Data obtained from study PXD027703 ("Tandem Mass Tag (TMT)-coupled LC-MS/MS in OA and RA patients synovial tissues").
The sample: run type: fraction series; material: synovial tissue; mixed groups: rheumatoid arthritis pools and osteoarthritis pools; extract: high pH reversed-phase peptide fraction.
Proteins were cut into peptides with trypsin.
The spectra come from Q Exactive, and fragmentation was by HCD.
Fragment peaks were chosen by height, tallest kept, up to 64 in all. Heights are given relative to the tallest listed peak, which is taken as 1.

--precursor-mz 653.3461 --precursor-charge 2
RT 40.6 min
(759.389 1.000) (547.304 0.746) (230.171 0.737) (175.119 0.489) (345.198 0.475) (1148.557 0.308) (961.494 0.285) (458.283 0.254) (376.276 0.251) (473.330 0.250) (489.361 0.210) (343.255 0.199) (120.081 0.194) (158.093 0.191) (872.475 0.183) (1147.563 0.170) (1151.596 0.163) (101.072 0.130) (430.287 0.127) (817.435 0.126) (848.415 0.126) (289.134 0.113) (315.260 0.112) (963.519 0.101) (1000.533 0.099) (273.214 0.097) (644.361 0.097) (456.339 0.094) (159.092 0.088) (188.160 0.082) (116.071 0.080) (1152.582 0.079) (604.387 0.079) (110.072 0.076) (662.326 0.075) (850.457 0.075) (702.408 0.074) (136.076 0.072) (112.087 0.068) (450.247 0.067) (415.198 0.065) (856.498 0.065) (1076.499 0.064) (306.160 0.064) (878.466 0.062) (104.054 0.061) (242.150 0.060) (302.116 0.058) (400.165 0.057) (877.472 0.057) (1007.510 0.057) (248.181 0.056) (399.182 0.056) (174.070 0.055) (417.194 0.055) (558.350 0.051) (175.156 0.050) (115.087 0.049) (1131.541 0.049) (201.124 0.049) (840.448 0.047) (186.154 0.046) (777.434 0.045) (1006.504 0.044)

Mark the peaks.
ion	m/z
y1	175.12
y2	306.16
y4	547.30
y5	662.33
y6	848.42
y7	961.49
b1	345.20
b2	458.28
b3	644.36
b4	759.39
b5	872.48
b6	1000.53
y1-17	158.09
y2-17	289.13
y3-17	417.19
a2	430.29
internal-IQ	242.15
internal-WD	302.12
internal-IWD	415.20
immonium Q	101.07
immonium M	104.05
immonium R-17	112.09
immonium W	159.09
whole tag	230.17

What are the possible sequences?
[TMT6plex]-DIWDIQMR
Posterior probability: 0.99
Not ruled out: n/a
Probable co-eluting peptide: [TMT6plex]-LLMDDLK[TMT6plex] (2+, m/z 653.40): y1 376.28, b2 456.34, y2 489.36, y3 604.39, b4 702.41, b5 817.44, y5 850.46